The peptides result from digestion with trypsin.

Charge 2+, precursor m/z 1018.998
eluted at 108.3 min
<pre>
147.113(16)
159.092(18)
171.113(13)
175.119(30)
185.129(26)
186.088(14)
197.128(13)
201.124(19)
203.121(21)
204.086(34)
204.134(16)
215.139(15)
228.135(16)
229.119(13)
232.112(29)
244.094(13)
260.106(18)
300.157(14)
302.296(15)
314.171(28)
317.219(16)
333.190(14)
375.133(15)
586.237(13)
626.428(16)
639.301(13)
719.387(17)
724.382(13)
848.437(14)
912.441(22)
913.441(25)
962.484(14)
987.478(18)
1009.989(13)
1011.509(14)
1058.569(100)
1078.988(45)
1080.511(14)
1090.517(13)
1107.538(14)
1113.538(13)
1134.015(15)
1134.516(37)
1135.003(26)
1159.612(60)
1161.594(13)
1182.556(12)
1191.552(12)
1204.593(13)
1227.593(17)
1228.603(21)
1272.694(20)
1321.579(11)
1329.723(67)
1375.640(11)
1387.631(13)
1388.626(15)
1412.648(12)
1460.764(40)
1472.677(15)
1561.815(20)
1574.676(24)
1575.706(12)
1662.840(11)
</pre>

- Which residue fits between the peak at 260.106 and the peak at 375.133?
  The separation is 115.027, consistent with aspartate (D) at residue mass 115.027.

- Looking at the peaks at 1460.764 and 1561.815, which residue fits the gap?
  The gap comes to 101.051. The residue that fits is threonine (T), residue mass 101.048.

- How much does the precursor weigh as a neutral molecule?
  M = (m/z − 1.00728) × 2 = 2035.981 Da.

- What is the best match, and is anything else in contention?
  C[Carbamidomethyl]VDTTMGLTPLEGVVMGTR [99%]

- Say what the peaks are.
  - 175.119: y1
- 232.112: a2
- 260.106: b2
- 300.157: int LEG
- 333.190: y3
- 375.133: b3
- 719.387: y7
- 848.437: y8
- 1009.989: p-H2O 2+
- 1058.569: y10
- 1159.612: y11
- 1272.694: y12
- 1329.723: y13
- 1375.640: b13
- 1460.764: y14
- 1561.815: y15
- 1662.840: y16

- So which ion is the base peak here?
  mz=1058.569; ion=y10; description=the last 10 residues (PLEGVVMGTR), charge 1+

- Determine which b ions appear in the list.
  b2, b3 and b13.

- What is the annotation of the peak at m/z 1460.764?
  That's y14 at m/z 1460.764, in other words the last 14 residues (MGLTPLEGVVMGTR), charge 1+.